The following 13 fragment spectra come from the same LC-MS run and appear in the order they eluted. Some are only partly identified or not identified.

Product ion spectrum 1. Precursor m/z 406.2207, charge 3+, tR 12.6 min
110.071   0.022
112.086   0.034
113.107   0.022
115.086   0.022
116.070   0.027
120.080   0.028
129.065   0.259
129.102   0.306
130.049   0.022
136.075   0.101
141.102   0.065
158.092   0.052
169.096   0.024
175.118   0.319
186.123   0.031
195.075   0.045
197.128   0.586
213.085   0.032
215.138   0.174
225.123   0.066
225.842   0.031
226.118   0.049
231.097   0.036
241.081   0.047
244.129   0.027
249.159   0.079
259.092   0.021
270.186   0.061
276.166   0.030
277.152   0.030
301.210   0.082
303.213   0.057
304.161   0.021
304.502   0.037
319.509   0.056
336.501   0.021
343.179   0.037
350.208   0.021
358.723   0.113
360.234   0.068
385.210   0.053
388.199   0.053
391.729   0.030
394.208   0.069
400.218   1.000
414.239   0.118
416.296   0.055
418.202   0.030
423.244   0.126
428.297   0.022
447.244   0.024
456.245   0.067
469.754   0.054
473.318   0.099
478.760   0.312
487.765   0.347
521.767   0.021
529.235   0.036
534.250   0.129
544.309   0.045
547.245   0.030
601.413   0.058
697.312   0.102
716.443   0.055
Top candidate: EIEEDK[Carbamidomethyl]LKR
Reliability: 45%
Other candidates: EIEEDKLK[Carbamidomethyl]R, probability 30%
Localization is not certain.
Marked peaks, assuming the first: R-NH3 immonium (112.09) | y1-NH3 (158.09) | y1 (175.12) | a2 (215.14) | b2-H2O (225.12) | int EE-CO (231.10) | int EE-H2O (241.08) | int EE (259.09) | y4^2 (301.21) | y2 (303.21) | y5-NH3^2 (350.21) | y5^2 (358.72) | precursor-H2O^3 (400.22) | y6-H2O^2 (414.24) | y3 (416.30) | y6^2 (423.24) | y7-H2O^2 (478.76) | y7^2 (487.77) | y8^2 (544.31) | y4 (601.41) | y5 (716.44)

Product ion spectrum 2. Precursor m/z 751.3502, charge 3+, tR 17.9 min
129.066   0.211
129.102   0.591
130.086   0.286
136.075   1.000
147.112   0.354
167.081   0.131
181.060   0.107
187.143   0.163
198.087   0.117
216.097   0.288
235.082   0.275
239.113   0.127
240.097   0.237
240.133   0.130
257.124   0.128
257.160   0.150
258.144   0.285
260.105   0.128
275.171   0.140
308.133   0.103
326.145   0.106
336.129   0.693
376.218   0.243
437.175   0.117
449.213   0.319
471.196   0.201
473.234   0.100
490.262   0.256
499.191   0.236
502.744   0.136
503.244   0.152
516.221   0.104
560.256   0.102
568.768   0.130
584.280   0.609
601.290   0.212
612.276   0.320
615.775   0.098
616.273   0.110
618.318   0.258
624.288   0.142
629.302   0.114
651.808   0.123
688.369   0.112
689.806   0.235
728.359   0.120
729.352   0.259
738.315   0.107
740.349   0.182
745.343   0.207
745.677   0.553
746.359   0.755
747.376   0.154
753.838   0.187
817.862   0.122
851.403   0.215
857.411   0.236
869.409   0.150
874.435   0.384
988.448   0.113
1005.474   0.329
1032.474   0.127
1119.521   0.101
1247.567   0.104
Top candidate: ITD[Dehydrated]HYKEYSQMQQQNTQK
Reliability: 45%
Other candidates: IT[Dehydrated]DHYKEYSQMQQQNTQK, probability 40%
Localization is not certain.
Marked peaks, assuming the first: y1-H2O (129.10) | y1-NH3 (130.09) | Y immonium (136.08) | y1 (147.11) | a2 (187.14) | int SQ-H2O (198.09) | int SQ (216.10) | int D[Dehydrated]H (235.08) | int QQ (257.12) | y2-H2O (257.16) | y2-NH3 (258.14) | int QM (260.11) | y2 (275.17) | int TD[Dehydrated]H (336.13) | y3 (376.22) | b4 (449.21) | y4-NH3 (473.23) | y4 (490.26) | int TD[Dehydrated]HY (499.19) | y8^2 (503.24) | int QMQQ (516.22) | b9^2 (560.26) | a5 (584.28) | y5-NH3 (601.29) | b5 (612.28) | b10-NH3^2 (615.78) | b10-NH3^2 isotope (616.27) | y5 (618.32) | b10^2 (624.29) | b11^2 (689.81) | y6-H2O (728.36) | y6-NH3 (729.35) | precursor-H2O^3 (745.34) | precursor-NH3^3 (745.68) | b12^2 (753.84) | b13^2 (817.86) | b7-H2O (851.40) | y7-NH3 (857.41) | b7 (869.41) | y7 (874.44) | y8-NH3 (988.45) | y8 (1005.47) | b8 (1032.47) | b10 (1247.57)

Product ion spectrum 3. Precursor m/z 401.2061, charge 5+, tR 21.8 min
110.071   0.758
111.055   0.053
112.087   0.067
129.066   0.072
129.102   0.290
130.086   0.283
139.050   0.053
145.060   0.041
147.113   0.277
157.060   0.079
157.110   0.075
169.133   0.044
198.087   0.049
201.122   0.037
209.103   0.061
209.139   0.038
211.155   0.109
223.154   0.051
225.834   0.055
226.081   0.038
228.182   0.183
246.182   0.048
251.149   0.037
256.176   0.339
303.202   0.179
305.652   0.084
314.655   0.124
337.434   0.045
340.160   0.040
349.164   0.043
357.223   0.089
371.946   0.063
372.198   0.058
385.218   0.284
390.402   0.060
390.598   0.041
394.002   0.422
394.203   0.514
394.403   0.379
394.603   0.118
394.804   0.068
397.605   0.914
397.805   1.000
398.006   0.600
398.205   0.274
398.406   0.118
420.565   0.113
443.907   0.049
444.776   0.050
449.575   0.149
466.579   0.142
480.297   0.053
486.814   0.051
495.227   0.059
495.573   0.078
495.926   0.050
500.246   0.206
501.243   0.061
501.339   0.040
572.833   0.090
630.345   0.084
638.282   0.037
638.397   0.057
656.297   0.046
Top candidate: RVEDSSSN[Ammonia-loss]GQAHIHVVGVK
Reliability: 70%
Marked peaks: H immonium (110.07) | R-NH3 immonium (112.09) | y1-H2O (129.10) | y1-NH3 (130.09) | y1 (147.11) | int AH (209.10) | int HI-CO (223.15) | a2 (228.18) | y2 (246.18) | int HI (251.15) | b2 (256.18) | y3 (303.20) | a3 (357.22) | b3 (385.22) | precursor-H2O^5 (397.61) | precursor-NH3^5 (397.81) | precursor-NH3^5 isotope (398.01) | precursor-NH3^5 2nd isotope (398.21) | precursor-NH3^5 3rd isotope (398.41) | y8^2 (444.78) | y9^2 (480.30) | b4 (500.25) | y5 (501.34) | y11^2 (572.83) | y6 (638.40) | b6-H2O (656.30)

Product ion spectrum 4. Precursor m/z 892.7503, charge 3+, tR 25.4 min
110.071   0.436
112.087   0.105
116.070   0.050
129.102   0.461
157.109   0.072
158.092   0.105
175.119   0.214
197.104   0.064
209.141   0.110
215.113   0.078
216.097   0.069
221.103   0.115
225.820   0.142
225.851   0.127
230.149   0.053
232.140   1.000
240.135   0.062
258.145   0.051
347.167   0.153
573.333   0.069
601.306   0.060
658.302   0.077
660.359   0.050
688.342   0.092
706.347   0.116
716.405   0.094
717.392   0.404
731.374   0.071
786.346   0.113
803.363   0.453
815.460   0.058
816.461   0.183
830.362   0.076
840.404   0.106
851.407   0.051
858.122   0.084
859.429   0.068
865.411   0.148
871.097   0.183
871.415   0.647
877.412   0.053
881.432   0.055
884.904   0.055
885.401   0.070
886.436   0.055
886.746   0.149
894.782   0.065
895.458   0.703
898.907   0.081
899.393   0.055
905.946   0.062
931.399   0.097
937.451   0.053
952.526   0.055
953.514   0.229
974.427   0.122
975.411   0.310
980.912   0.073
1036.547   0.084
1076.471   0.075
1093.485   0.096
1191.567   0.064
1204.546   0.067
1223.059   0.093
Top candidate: RGATNTSNGDTKENEM[Oxidation]HVGSLLN[Deamidated]GR picked at isotope +1
Reliability: 85%
Share of listed intensity explained: 43%
Marked peaks: H immonium (110.07) | R-NH3 immonium (112.09) | y1-H2O (157.11) | y1-NH3 (158.09) | y1 (175.12) | b2-NH3 (197.10) | y2-NH3 (215.11) | y2 (232.14) | int GSL-H2O (240.14) | int GSL (258.15) | y3 (347.17) | y5 (573.33) | b6 (601.31) | b13-NH3^2 (658.30) | y6 (660.36) | b7 (688.34) | y7 (717.39) | y8 (816.46) | y15^2 (851.41) | precursor-NH3^3 (886.75) | y17^2 (937.45) | y9 (953.51) | b10 (974.43) | y10-CH4SO (1036.55) | y23-NH3^2 (1223.06)

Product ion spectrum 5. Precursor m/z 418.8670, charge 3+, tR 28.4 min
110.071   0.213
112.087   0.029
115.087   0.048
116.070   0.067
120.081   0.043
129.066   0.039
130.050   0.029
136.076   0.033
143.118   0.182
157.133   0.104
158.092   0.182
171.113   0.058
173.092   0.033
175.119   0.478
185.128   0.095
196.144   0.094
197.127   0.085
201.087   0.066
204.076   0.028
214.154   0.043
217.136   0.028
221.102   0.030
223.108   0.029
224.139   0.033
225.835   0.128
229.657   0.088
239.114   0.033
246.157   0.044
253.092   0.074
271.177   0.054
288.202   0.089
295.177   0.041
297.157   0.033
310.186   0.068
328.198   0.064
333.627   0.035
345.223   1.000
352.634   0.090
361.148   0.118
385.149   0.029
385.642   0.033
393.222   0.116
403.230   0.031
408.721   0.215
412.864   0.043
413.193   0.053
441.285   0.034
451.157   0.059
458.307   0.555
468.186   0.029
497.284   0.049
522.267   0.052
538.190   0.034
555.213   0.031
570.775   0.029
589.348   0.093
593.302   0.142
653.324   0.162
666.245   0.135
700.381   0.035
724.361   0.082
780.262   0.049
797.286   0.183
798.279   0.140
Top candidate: NTHDSE[Dehydrated]MLGLR
Reliability: 85%
Precursor error: -2.5 ppm
Share of listed intensity explained: 62%
Marked peaks: H immonium (110.07) | R-NH3 immonium (112.09) | int LG-CO (143.12) | y1-NH3 (158.09) | int LG (171.11) | y1 (175.12) | int TH-H2O (221.10) | y4^2 (229.66) | int TH (239.11) | int HD (253.09) | y2-NH3 (271.18) | y2 (288.20) | y5^2 (295.18) | y3-NH3 (328.20) | b6^2 (333.63) | y3 (345.22) | precursor-H2O^3 (412.86) | precursor-NH3^3 (413.19) | y4-NH3 (441.29) | b4-NH3 (451.16) | y4 (458.31) | b4 (468.19) | b5-NH3 (538.19) | b5 (555.21) | y10^2 (570.78) | y5 (589.35) | b6 (666.25) | y6 (700.38) | b7-NH3 (780.26) | b7 (797.29)

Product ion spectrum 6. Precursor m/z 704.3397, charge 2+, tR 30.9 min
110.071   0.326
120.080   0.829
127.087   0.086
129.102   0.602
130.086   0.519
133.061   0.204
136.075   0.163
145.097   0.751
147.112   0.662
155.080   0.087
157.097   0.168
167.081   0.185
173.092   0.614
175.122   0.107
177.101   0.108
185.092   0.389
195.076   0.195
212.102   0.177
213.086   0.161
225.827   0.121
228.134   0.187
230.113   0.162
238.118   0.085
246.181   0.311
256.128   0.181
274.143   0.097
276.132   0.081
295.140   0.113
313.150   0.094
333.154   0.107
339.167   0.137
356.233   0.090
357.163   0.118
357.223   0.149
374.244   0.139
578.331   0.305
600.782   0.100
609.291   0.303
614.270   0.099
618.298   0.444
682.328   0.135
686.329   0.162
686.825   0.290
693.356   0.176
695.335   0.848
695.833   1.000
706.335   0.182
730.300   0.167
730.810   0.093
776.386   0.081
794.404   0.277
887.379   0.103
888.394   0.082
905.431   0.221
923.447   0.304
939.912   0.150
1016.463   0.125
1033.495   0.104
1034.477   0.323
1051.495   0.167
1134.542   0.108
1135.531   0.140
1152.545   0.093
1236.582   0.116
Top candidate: TAT[Dehydrated]TQETDGFQVK
Reliability: 80%
Other candidates: TATT[Dehydrated]QETDGFQVK, probability 5%
Localization is not certain.
Marked peaks, assuming the first: F immonium (120.08) | y1-H2O (129.10) | y1-NH3 (130.09) | a2 (145.10) | y1 (147.11) | b2-H2O (155.08) | int T[Dehydrated]T-CO (157.10) | int T[Dehydrated]T-H2O (167.08) | b2 (173.09) | int T[Dehydrated]T (185.09) | int TQ-H2O (212.10) | a3 (228.13) | int TQ (230.11) | b3-H2O (238.12) | y2 (246.18) | b3 (256.13) | int FQ (276.13) | int T[Dehydrated]TQ-H2O (295.14) | int T[Dehydrated]TQ (313.15) | int GFQ (333.15) | b4-H2O (339.17) | y3 (374.24) | y5 (578.33) | y11-H2O^2 (609.29) | b6 (614.27) | y11^2 (618.30) | y6 (693.36) | precursor-H2O^2 (695.34) | precursor-NH3^2 (695.83) | y7-H2O (776.39) | y7 (794.40) | b9 (887.38) | y8-H2O (905.43) | y8 (923.45) | y9-H2O (1033.50) | y9-NH3 (1034.48) | y9 (1051.50) | y10-H2O (1134.54) | y10-NH3 (1135.53) | y10 (1152.55)

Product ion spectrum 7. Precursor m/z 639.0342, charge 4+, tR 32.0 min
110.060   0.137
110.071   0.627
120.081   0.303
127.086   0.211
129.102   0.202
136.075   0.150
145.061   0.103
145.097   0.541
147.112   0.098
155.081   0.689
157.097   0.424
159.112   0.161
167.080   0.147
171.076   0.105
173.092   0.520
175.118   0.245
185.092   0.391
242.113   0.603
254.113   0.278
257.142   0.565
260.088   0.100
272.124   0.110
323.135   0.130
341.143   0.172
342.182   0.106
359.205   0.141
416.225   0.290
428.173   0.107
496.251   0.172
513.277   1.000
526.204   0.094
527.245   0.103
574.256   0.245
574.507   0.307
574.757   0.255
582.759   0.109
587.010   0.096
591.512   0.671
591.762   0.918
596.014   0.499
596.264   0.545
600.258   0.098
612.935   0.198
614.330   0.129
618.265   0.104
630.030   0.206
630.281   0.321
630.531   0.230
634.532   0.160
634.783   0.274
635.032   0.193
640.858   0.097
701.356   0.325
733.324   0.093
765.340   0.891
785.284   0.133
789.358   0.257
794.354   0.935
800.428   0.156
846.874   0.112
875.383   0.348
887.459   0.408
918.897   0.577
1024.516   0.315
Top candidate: ATSPSSSVSGDFD[Dehydrated]DGHHSVSTPGPSR
Reliability: 40%
Other candidates: ATSPSSSVSGDFDD[Dehydrated]GHHSVSTPGPSR, probability 40%
Localization is not certain.
Marked peaks, assuming the first: H immonium (110.07) | F immonium (120.08) | int SG (145.06) | a2 (145.10) | b2-H2O (155.08) | int SP-CO (157.10) | int SP-H2O (167.08) | b2 (173.09) | y1 (175.12) | int SP (185.09) | b3-H2O (242.11) | int SPS-H2O (254.11) | y5^2 (257.14) | int SGD (260.09) | int SPS (272.12) | y3 (359.21) | y4 (416.23) | y5-NH3 (496.25) | y5 (513.28) | y23^4 (574.26) | y23^4 isotope (574.51) | y23^4 2nd isotope (574.76) | y24^4 (596.01) | y24^4 isotope (596.26) | b7-H2O (600.26) | y18^3 (612.94) | y6 (614.33) | precursor-H2O^4 (634.53) | precursor-NH3^4 (634.78) | precursor-NH3^4 isotope (635.03) | y7 (701.36) | y23^3 (765.34) | y15^2 (789.36) | y24^3 (794.35) | y8 (800.43) | y16^2 (846.87) | y17^2 (875.38) | y9 (887.46) | y18^2 (918.90) | y10 (1024.52)

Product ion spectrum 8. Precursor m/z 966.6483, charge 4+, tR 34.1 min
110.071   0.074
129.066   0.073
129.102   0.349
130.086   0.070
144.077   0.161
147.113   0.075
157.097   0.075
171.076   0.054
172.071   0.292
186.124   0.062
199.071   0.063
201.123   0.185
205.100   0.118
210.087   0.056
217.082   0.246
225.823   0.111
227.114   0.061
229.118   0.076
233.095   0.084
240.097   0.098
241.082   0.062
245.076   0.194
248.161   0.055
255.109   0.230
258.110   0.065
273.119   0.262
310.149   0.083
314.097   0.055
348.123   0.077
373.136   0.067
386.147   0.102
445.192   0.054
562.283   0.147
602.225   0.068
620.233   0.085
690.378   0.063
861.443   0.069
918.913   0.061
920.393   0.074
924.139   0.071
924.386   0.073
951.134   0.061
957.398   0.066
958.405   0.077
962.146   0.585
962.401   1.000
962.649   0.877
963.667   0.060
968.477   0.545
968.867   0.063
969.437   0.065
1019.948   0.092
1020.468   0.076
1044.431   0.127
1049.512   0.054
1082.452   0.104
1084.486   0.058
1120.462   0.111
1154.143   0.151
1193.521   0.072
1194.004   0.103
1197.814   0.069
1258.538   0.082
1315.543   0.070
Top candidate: [Carbamidomethyl]-GGTMTDLDEQEDESMETTGKDEDENSTGNKGEQTK
Reliability: 70%
Marked peaks: y1-H2O (129.10) | y1-NH3 (130.09) | a2 (144.08) | y1 (147.11) | b2 (172.07) | int GK (186.12) | int TD-H2O (199.07) | int DL-CO (201.12) | int TM-CO (205.10) | int TD (217.08) | int DL (229.12) | int TM (233.10) | int EQ-H2O (240.10) | int DE (245.08) | y2 (248.16) | b3-H2O (255.11) | int EQ (258.11) | b3 (273.12) | int MTD (348.12) | int DEQ (373.14) | b4-H2O (386.15) | int TDLD (445.19) | y5 (562.28) | b6-H2O (602.23) | b6 (620.23) | y6 (690.38) | y8 (861.44) | y17^2 (918.91) | y25^3 (920.39) | precursor-H2O^4 (962.15) | precursor-NH3^4 (962.40) | precursor-NH3^4 isotope (962.65) | y18^2 (969.44) | y19^2 (1019.95) | y28^3 (1044.43) | y10 (1049.51) | y20^2 (1084.49) | b31^3 (1120.46) | y31^3 (1154.14) | y22^2 (1193.52) | y32^3 (1197.81) | y24^2 (1315.54)

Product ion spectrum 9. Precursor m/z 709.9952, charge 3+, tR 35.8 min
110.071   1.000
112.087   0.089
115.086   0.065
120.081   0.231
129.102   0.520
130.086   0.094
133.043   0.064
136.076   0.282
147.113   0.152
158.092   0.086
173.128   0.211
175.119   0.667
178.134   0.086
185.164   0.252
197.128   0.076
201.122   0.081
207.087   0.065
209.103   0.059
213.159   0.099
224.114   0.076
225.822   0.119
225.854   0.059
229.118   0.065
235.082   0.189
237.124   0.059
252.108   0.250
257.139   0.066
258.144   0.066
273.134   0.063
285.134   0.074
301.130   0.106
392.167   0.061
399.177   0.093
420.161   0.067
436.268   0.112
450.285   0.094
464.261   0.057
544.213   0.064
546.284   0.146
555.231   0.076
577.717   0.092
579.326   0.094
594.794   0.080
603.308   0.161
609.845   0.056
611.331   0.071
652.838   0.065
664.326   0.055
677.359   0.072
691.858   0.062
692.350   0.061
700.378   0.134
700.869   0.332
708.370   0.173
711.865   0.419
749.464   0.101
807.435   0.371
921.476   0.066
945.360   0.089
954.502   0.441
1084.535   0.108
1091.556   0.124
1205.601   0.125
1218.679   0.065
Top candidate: HYNEEGSQVYND[Dehydrated]AHILEK
Reliability: 25%
Other candidates: HYNEEGSQVYNDAHILE[Dehydrated]K, probability 15%
Localization is not certain.
Marked peaks, assuming the first: H immonium (110.07) | y1-H2O (129.10) | y1-NH3 (130.09) | Y immonium (136.08) | y1 (147.11) | y2-H2O (258.14) | a2 (273.13) | b2 (301.13) | int ND[Dehydrated]AH (420.16) | b4 (544.21) | y7 (807.44) | y8 (921.48) | b8 (945.36) | y9 (1084.54)

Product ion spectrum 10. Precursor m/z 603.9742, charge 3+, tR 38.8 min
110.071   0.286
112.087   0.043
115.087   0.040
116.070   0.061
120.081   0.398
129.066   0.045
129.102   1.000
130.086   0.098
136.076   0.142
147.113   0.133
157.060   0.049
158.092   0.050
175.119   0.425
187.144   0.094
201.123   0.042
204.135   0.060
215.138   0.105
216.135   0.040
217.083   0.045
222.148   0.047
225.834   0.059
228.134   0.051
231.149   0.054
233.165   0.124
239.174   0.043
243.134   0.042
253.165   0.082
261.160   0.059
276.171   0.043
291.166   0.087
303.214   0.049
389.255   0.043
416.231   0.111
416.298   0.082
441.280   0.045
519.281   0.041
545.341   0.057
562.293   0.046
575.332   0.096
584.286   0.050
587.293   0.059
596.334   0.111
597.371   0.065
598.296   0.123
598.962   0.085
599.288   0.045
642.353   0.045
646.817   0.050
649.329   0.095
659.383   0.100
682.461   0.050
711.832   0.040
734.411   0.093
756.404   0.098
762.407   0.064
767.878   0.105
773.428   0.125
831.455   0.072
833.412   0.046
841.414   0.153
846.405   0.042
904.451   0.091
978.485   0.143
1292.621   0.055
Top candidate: KFLESTD[Dehydrated]SFNNELKR
Reliability: 25%
Other candidates: KFLEST[Dehydrated]DSFNNELKR, probability 25%; KFLES[Dehydrated]TDSFNNELKR, probability 20%; KFLESTDS[Dehydrated]FNNELKR, probability 20%
Localization is not certain.
Marked peaks, assuming the first: R-NH3 immonium (112.09) | F immonium (120.08) | y1-NH3 (158.09) | y1 (175.12) | b2 (276.17) | y2 (303.21) | b3 (389.26) | y3 (416.30) | y4 (545.34) | precursor-NH3^3 (598.30) | y5-NH3 (642.35) | y11^2 (646.82) | y5 (659.38) | y6-NH3 (756.40) | y13^2 (767.88) | y6 (773.43) | y14^2 (841.41) | y11 (1292.62)

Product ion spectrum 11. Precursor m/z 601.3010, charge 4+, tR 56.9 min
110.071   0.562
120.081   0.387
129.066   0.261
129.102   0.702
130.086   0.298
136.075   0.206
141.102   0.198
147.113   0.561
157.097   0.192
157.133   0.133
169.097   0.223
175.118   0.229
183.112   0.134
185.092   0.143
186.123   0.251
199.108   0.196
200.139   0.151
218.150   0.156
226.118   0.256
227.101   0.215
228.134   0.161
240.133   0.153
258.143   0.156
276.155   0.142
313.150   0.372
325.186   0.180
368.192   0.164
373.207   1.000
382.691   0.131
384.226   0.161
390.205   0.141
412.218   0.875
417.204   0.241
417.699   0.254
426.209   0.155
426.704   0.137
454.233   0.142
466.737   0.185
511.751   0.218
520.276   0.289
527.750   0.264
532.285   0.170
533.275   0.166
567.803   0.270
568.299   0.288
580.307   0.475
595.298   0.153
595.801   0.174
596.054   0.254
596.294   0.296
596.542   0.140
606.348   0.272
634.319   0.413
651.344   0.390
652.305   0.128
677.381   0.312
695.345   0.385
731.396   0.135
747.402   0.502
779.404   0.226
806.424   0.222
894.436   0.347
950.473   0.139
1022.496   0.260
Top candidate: RHENNLSVLAISN[Deamidated]M[Oxidation]EASSTLAK
Reliability: 80%
Other candidates: RHENNLSVLAISNM[Oxidation]EASSTLAK picked at isotope +1, probability 5%
The 1 Da shift has two readings: isotope or deamidation.
Marked peaks, assuming the first: H immonium (110.07) | y1-H2O (129.10) | y1-NH3 (130.09) | y1 (147.11) | y2-H2O (200.14) | y2 (218.15) | b2-H2O (276.16) | int STLA (373.21) | b6^2 (382.69) | b7-H2O^2 (417.20) | b7-NH3^2 (417.70) | b7^2 (426.21) | b8-H2O^2 (466.74) | b9^2 (532.29) | b10^2 (567.80) | y6 (606.35) | y7 (677.38) | y8 (806.42) | b8 (950.47)

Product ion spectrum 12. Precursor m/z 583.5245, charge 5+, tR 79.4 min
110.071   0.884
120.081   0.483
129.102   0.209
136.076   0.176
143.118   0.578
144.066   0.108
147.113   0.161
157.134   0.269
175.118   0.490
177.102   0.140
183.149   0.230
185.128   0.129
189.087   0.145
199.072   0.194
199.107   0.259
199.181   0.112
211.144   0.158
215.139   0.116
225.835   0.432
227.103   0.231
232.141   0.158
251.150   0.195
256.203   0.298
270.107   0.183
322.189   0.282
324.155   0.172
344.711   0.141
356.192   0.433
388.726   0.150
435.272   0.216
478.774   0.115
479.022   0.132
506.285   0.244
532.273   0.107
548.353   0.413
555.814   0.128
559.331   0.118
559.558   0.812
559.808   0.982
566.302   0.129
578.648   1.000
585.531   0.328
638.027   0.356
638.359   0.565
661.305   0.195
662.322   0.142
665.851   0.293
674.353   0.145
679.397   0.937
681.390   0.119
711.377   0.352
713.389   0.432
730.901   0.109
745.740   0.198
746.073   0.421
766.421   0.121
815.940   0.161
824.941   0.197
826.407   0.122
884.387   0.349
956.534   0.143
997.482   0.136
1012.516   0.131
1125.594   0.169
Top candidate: LHALLMPPEPIIINHVISVDPND[Dehydrated]QKK
Reliability: 35%
Marked peaks: H immonium (110.07) | y1-H2O (129.10) | y1 (147.11) | b2 (251.15) | b3 (322.19) | int PPE (324.16) | y6^2 (356.19) | b7^2 (388.73) | b4 (435.27) | b5 (548.35) | y17^3 (638.03) | y17^3 isotope (638.36) | b6 (679.40) | y6 (711.38) | y19^3 (713.39) | y20^3 (745.74) | y20^3 isotope (746.07) | y7 (826.41) | y17^2 (956.53) | y9 (1012.52) | y10 (1125.59)

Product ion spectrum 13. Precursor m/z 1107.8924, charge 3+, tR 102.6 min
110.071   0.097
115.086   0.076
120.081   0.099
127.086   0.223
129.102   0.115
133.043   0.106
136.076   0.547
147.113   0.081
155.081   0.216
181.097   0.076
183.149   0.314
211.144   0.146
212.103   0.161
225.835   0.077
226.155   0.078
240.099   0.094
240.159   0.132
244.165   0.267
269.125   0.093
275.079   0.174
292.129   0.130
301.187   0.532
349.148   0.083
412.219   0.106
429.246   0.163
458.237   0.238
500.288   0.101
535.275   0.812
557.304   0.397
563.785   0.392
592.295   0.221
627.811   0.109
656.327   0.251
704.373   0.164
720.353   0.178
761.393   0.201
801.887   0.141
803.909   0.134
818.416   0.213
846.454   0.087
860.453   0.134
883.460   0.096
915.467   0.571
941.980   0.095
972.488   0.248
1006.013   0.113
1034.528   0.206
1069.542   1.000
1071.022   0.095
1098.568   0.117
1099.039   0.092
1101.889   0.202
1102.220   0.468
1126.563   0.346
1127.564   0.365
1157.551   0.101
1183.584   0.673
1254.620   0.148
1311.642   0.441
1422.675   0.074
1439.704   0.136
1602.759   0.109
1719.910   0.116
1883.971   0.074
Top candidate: RKE[Dehydrated]LEQVC[Carbamidomethyl]NPIISGLYQGAGGPGPGGFGAQGPK
Reliability: 30%
Other candidates: RKELE[Dehydrated]QVC[Carbamidomethyl]NPIISGLYQGAGGPGPGGFGAQGPK, probability 30%; RKELEQVC[Carbamidomethyl]NPIIS[Dehydrated]GLYQGAGGPGPGGFGAQGPK, probability 5%
Localization is not certain.
Marked peaks, assuming the first: F immonium (120.08) | int GP-CO (127.09) | y1-H2O (129.10) | C(cam) immonium (133.04) | Y immonium (136.08) | y1 (147.11) | int GP (155.08) | int PI-CO (183.15) | int PI (211.14) | int NP (212.10) | y2-H2O (226.16) | y2 (244.17) | int GGPG (269.13) | int C[Carbamidomethyl]N (275.08) | int YQ (292.13) | y3 (301.19) | int YQG (349.15) | y4-NH3 (412.22) | y4 (429.25) | y10^2 (458.24) | y12^2 (535.28) | y6 (557.30) | y13^2 (563.79) | y14^2 (592.30) | y15^2 (627.81) | y16^2 (656.33) | y7 (704.37) | y17^2 (720.35) | y8 (761.39) | y18^2 (801.89) | y9 (818.42) | y10 (915.47) | y11 (972.49) | b18^2 (1034.53) | y12 (1069.54) | b20^2 (1098.57) | precursor-H2O^3 (1101.89) | precursor-NH3^3 (1102.22) | y13 (1126.56) | y13 isotope (1127.56) | y14 (1183.58) | y15 (1254.62) | y16 (1311.64) | y17-NH3 (1422.68) | y17 (1439.70) | y18 (1602.76) | b15 (1719.91)

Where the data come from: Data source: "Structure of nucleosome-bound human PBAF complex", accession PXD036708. The sample was sourced from Homo sapiens. PBAF (expressed in Expi293F cells) mixed 1:1 with acetylated nucleosome plus ADP-BeF3, cross-linked with DSS, acetone precipitated, reduced, alkylated, trypsin digested, C18 desalted; EASY-nLC, Q Exactive DDA, pLink2 analysis. Conditions of this sample: strain: Expi293F; material: purified recombinant PBAF complex bound to acetylated nucleosome; treatment: DSS cross-linking with ADP-BeF3. The digestion used trypsin. Acquired on Q Exactive with HCD.